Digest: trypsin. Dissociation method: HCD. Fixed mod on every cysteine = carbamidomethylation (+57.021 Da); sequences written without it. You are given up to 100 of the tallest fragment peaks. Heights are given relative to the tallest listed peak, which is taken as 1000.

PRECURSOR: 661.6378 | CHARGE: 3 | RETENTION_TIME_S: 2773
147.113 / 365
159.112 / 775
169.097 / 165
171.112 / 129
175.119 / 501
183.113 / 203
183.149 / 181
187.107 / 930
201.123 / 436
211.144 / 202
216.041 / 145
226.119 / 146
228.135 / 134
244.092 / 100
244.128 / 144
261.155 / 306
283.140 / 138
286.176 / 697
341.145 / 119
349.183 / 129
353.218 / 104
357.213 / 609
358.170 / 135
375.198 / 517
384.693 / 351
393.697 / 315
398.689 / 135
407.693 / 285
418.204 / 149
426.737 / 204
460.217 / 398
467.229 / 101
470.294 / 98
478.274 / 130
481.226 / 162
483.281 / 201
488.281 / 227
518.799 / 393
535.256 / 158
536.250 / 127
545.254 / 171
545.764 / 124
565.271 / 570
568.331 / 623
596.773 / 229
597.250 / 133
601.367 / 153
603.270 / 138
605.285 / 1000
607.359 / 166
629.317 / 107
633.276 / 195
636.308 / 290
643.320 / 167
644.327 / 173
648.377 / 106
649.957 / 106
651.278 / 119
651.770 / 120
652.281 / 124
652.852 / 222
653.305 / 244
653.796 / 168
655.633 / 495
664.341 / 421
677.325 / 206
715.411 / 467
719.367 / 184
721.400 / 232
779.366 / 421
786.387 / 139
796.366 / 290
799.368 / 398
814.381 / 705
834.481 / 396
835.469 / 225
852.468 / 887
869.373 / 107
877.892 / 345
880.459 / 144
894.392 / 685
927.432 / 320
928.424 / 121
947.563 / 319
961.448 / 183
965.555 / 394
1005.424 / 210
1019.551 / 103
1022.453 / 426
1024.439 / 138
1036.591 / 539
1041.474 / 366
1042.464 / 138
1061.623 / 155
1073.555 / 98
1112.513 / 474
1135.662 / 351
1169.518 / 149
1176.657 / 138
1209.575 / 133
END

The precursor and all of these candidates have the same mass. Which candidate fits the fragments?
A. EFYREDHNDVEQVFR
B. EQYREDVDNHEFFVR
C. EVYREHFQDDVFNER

EVYREHFQDDVFNER, choice C. The matched b and y ions number 2 for A, 4 for B and 19 for C.

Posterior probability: 99%
Explained peaks: 814.381: b6, 894.392: y7, 565.271: y4, 175.119: y1, 655.633: precursor-18(3+), 201.123: a2, 1022.453: y8, 664.341: y5, 779.366: y6, 877.892: y13(2+), 927.432: y14(2+), 796.366: y12(2+), 407.693: b6(2+), 1005.424: y8-17, 677.325: b5, 961.448: b7, 545.254: b8(2+), 653.796: y10(2+), 481.226: b7(2+), 1169.518: y9, 418.204: y3, 786.387: a6, 283.140: y4(2+), 398.689: b6-18(2+), 536.250: b8-18(2+), 651.770: b10-17(2+), 651.278: b10-18(2+), 869.373: y13-17(2+)
Looks chimeric with: LPANQYTWSSR/2 at m/z 661.83, with 211.144: b2, 349.183: y3, 636.308: y5, 799.368: y6, 1041.474: y8, 1112.513: y9